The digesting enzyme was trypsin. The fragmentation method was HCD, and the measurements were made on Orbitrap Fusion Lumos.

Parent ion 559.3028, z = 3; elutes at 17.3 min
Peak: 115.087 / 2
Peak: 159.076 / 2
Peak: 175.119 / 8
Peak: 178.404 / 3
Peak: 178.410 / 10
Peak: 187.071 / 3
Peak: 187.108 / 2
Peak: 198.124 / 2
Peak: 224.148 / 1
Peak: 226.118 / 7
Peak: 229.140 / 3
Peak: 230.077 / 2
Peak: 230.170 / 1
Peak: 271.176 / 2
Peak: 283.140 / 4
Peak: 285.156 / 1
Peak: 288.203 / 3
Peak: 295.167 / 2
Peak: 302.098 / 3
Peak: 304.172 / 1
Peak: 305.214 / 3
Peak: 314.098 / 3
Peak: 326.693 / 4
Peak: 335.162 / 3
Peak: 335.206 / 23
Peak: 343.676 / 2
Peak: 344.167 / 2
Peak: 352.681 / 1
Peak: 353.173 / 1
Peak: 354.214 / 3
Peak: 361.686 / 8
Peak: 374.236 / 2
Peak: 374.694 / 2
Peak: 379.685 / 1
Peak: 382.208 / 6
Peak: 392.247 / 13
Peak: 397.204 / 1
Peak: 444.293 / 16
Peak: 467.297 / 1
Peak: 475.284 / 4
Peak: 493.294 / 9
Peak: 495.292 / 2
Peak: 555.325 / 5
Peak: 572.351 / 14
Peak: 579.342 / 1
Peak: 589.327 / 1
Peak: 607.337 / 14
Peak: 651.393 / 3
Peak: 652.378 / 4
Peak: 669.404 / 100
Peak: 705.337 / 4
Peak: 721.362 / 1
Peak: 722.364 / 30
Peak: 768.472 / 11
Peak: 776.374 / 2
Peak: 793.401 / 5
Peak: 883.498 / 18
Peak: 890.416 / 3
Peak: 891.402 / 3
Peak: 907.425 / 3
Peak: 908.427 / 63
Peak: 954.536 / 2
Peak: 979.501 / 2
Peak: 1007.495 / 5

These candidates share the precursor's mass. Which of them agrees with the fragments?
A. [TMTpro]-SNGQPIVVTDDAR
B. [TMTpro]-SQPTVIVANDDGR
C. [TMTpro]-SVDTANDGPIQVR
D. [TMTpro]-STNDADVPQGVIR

D ([TMTpro]-STNDADVPQGVIR). Matched b and y ions by option: 2 for A, 2 for B, 5 for C and 16 for D.

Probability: 0.99
Fragment ions: 175.12: y1, 288.20: y2, 444.29: y4, 572.35: y5, 669.40: y6, 335.21: y6++, 768.47: y7, 883.50: y8, 954.54: y9, 392.25: b1, 493.29: b2, 607.34: b3, 722.36: b4, 793.40: b5, 908.43: b6, 1007.50: b7, 271.18: y2-NH3, 555.33: y5-NH3, 652.38: y6-NH3, 326.69: y6-NH3++, 475.28: b2-H2O, 589.33: b3-H2O, 705.34: b4-NH3, 776.37: b5-NH3, 890.42: b6-H2O, 891.40: b6-NH3, 579.34: a3, 979.50: a7, 159.08: internal DA-CO, 187.07: internal DA, 198.12: internal PQ-CO, 226.12: internal PQ, 230.08: internal ND, 283.14: internal PQG, 285.16: internal QGV, 302.10: internal DAD, 382.21: internal VPQG, 495.29: internal PQGVI, 305.21: tag ion